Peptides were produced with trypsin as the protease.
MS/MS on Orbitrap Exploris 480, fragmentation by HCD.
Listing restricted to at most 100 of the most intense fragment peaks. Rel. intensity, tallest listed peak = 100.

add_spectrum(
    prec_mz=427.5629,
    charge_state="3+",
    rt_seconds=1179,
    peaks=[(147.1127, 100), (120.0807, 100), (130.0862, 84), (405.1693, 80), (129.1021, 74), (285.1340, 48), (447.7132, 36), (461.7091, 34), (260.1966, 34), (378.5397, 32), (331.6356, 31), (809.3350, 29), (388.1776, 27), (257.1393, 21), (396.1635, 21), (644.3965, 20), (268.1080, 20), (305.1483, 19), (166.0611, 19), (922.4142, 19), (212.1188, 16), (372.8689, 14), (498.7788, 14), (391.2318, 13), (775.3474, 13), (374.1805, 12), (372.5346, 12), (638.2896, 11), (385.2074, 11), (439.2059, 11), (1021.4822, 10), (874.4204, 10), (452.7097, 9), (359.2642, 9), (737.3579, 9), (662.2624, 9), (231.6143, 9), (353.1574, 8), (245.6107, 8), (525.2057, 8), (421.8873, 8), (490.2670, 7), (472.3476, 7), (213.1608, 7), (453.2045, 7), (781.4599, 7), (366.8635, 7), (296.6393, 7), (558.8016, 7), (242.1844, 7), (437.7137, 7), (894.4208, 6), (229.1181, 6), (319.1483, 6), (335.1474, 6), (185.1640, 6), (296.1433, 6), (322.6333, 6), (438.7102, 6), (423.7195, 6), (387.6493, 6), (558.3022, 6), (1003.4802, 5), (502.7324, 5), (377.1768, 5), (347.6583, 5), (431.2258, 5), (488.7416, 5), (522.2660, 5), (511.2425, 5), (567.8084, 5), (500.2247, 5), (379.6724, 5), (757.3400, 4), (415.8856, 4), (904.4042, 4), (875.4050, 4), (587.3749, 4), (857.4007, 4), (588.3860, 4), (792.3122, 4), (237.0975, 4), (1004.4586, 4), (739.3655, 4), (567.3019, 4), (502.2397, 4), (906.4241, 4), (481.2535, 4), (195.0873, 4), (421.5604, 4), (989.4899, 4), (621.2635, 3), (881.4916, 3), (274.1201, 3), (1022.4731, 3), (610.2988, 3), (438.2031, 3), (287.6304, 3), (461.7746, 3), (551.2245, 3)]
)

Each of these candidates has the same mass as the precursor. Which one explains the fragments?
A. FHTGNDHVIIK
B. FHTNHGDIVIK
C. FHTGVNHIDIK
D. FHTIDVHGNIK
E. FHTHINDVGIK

B. b and y ions with a match: 10 for A, 20 for B, 7 for C, 7 for D and 7 for E.

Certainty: 99%
Fragment assignments: 147.1127 is y1; 260.1966 is y2; 359.2642 is y3; 472.3476 is y4; 587.3749 is y5; 644.3965 is y6; 781.4599 is y7; 391.2318 is y7 2+; 498.7788 is y9 2+; 567.3019 is y10 2+; 378.5397 is y10 3+; 285.1340 is b2; 500.2247 is b4; 319.1483 is b5 2+; 347.6583 is b6 2+; 809.3350 is b7; 405.1693 is b7 2+; 922.4142 is b8; 461.7091 is b8 2+; 1021.4822 is b9; 511.2425 is b9 2+; 129.1021 is y1-H2O; 130.0862 is y1-NH3; 242.1844 is y2-H2O; 490.2670 is y9-NH3 2+; 558.3022 is y10-H2O 2+; 792.3122 is b7-NH3; 396.1635 is b7-H2O 2+; 904.4042 is b8-H2O; 452.7097 is b8-H2O 2+; 1003.4802 is b9-H2O; 1004.4586 is b9-NH3; 502.2397 is b9-H2O 2+; 502.7324 is b9-NH3 2+; 257.1393 is a2; 894.4208 is a8; 421.5604 is parent-H2O 3+; 421.8873 is parent-NH3 3+; 185.1640 is int IV-CO; 195.0873 is int HG; 213.1608 is int IV; 229.1181 is int DI; 335.1474 is int HTN-H2O; 353.1574 is int HTN; 385.2074 is int GDIV; 120.0807 is imm F; 558.8016 is y10-H2O 2+ isotope; 567.8084 is y10 2+ isotope